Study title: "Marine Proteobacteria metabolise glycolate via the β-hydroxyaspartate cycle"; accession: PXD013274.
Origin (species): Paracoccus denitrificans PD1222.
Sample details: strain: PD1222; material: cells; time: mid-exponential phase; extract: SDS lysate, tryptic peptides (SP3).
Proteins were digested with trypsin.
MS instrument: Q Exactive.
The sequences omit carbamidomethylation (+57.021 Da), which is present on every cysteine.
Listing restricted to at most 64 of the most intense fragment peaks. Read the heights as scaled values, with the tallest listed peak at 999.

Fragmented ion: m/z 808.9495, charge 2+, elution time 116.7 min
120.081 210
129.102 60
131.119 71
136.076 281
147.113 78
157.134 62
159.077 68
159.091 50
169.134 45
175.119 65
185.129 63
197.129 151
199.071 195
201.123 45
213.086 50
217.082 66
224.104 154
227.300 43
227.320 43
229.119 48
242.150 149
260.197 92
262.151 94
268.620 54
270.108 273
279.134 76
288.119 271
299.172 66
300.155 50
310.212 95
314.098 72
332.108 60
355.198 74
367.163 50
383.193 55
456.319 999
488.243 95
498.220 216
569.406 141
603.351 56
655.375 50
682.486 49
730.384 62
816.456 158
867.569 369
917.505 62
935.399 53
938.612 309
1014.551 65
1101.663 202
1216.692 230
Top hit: ESALDYAGQLLPVLK (firm)
Chemical formula: C74H121N17O23
Calculated mass: 1615.8821 Da
Precursor error: +1.4 ppm
Backbone bonds with an ion: 11 of 14
Source protein: Saccharopine dehydrogenase [NAD(+), L-lysine-forming] (Pden_2709, A1B5J9)
Protein's organism: Paracoccus denitrificans
Stretches of unproven order: E1-S2, G8-Q9, P12-V13
Annotated peaks:
456.319	y4+
867.569	y8+
938.612	y9+
136.076	imm Y
270.108	b3-H2O+
288.119	b3+
1216.692	y11+
498.220	b5-H2O+
1101.663	y10+
199.071	b2-H2O+
197.129	internal PV
242.150	internal QL
569.406	y5+
310.212	internal LPV
260.197	y2+
147.113	y1+
159.077	internal SA
299.172	internal GQL
217.082	b2+
185.129	internal AL
157.134	internal AL-CO
129.102	y1-H2O+
383.193	b4-H2O+
935.399	b9+
300.155	internal ALD
682.486	y6+
229.119	internal LD
201.123	internal LD-CO
169.134	internal PV-CO